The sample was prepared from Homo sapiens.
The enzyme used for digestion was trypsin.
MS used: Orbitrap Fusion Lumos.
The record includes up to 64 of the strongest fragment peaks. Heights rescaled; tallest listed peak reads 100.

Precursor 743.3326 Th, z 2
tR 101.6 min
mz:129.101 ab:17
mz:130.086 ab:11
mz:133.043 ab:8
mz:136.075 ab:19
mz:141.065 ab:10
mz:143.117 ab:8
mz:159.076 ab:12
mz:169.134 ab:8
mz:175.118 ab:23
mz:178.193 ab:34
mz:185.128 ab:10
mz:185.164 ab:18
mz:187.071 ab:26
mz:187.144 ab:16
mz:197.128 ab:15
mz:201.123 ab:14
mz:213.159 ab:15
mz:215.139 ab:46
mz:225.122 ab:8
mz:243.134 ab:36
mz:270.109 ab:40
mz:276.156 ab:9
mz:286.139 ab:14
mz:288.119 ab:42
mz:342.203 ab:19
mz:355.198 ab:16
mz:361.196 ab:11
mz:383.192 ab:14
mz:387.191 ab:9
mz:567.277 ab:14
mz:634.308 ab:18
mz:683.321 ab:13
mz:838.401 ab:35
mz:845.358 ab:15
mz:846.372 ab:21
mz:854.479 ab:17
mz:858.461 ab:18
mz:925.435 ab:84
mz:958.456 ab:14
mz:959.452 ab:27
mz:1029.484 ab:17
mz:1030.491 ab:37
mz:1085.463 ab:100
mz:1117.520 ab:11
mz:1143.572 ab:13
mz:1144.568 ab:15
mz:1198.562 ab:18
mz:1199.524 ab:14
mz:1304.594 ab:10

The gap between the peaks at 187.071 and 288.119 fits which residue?
A gap of 101.048 fits threonine (T), residue mass 101.048.

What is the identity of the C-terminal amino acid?
Arginine [R].

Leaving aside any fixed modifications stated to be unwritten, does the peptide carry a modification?
Yes, record carbamidomethylation on C5 and carbamidomethylation on C9.

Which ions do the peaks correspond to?
m/z 175.118: y1 +R
m/z 361.196: y2 +W
m/z 634.308: y4 +C(+57.02)L
m/z 838.401: y6 +GF
m/z 925.435: y7 +S
m/z 1085.463: y8 +C(+57.02)
m/z 187.071: b2 +GE
m/z 288.119: b3 +T
m/z 270.109: b3-H2O
m/z 383.192: b4-H2O
m/z 159.076: a2
m/z 187.144: internal TL-CO
m/z 197.128: internal TL-H2O
m/z 215.139: internal TL
m/z 133.043: imm C(cam)

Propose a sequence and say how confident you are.
GETLC(+57.02)SGFC(+57.02)LWR
How sure: confident, 99%
Probable co-eluting peptide: ELVLALYDYQEK, 2+, precursor 742.39. Ions: b2 243.134, y2 276.156, b3 342.203, y4 567.277, y7 958.456, y8 1029.484